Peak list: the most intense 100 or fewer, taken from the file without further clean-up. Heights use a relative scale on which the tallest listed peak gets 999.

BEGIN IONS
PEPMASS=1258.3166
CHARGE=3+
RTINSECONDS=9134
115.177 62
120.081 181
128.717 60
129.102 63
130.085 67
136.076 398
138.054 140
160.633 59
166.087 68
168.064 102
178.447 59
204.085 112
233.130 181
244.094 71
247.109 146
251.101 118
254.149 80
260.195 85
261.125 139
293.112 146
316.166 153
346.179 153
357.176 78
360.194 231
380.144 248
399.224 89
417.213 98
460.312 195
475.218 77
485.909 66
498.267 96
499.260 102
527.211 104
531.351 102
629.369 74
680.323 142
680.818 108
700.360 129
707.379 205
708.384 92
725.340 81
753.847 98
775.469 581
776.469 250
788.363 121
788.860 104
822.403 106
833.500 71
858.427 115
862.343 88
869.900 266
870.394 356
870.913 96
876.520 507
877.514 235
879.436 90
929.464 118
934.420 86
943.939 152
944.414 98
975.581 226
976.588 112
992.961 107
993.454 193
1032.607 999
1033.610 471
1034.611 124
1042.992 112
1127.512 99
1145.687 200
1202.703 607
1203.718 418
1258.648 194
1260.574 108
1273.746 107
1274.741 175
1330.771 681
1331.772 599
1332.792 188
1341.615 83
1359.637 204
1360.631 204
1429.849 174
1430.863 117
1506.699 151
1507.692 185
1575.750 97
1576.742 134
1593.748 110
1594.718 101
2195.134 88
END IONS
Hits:
1. IAVDGPFGTASEDVFSYEVVM(ox)LVGAGIGVTPFASILK (confidence 99%)
PTMs: oxidation on M21; Chemical formula: C174H270N38O53S; Error: -1.1 ppm; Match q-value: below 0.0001; Taxon: Mus musculus; Neutral mass: 3771.928 Da; Residues whose order the peaks leave open: I1-D4, G5-F7, G8-T9, S11-D13, Y17-L22, P31-F32, S34-I35, L36-K37
What each peak is:
  120.081 immonium F
  129.102 y1-H2O
  130.085 y1-NH3
  136.076 immonium Y
  233.130 int M(ox)L-CO
  247.109 int VM(ox)
  251.101 int SY
  260.195 y2
  261.125 int M(ox)L
  293.112 int YE
  316.166 int PFA
  346.179 int VVM(ox)
  360.194 int VM(ox)L
  380.144 int SYE
  399.224 b4
  417.213 int M(ox)LVG
  460.312 y4
  475.218 int EVVM(ox)
  527.211 int FSYE
  531.351 y5
  700.360 b7
  775.469 y7
  776.469 y7 isotope
  858.427 b9
  876.520 y8
  929.464 b10
  975.581 y9
  976.588 y9 isotope
  1032.607 y10
  1033.610 y10 isotope
  1034.611 y10 2nd isotope
  1127.512 b12-H2O
  1145.687 y11
  1202.703 y12
  1260.574 b13
  1273.746 y13
  1330.771 y14
  1331.772 y14 isotope
  1341.615 b14-H2O
  1359.637 b14
  1360.631 b14 isotope
  1429.849 y15
  1430.863 y15 isotope
  1506.699 b15
  1507.692 b15 isotope
  1575.750 b16-H2O
  1576.742 b16-H2O isotope
  1593.748 b16

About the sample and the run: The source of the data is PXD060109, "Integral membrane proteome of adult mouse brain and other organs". The sample was obtained from Mus musculus. Sample details: genotype: wild type; material: spleen; extract: integral membrane fraction (carbonate-extracted); time: adult. Enzymatic digestion was performed using trypsin.